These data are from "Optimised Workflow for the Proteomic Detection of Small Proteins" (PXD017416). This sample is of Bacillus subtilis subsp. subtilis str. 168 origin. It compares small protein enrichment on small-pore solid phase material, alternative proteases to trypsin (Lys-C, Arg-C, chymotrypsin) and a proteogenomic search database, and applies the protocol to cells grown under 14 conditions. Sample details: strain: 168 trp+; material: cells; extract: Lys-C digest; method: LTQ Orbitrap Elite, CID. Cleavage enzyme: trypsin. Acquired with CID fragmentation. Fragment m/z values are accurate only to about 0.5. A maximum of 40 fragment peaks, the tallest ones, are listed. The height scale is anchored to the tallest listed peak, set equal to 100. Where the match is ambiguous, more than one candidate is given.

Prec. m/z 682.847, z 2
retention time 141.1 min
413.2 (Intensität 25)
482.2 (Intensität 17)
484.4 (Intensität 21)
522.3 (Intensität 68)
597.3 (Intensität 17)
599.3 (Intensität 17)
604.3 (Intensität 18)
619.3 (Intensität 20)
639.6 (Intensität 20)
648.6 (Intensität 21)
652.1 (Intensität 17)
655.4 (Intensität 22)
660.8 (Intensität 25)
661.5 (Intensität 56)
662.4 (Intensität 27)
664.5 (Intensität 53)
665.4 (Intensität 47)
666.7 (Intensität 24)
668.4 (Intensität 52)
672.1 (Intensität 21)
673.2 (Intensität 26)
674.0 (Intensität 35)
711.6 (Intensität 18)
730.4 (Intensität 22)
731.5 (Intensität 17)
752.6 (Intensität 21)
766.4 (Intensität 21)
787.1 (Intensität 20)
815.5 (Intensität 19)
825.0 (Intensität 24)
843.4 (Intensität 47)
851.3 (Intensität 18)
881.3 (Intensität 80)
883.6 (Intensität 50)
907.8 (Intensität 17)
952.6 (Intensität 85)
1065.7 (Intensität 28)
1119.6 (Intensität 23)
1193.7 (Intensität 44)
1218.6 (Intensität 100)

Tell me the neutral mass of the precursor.
1363.679 Da, calculated as (m/z − 1.00728) × 2.

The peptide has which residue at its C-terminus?
That is lysine (K).

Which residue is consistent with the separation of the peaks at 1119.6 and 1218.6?
gap=99.0; residue=valine (V); residue mass=99.1

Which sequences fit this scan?
[Carbamyl]-QQLADMIEFVK, probability 0.90

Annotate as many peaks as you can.
413.2 b3, 484.4 b4, 522.3 y4, 597.3 y10++, 599.3 b5, 674.0 precursor-H2O++, 730.4 b6, 766.4 y6, 815.5 a7, 843.4 b7, 881.3 y7, 952.6 y8, 1065.7 y9, 1119.6 b9, 1193.7 y10, 1218.6 b10

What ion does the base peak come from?
The ion b10 accounts for m/z 1218.6: the first 10 residues (QQLADMIEFV), charge 1+.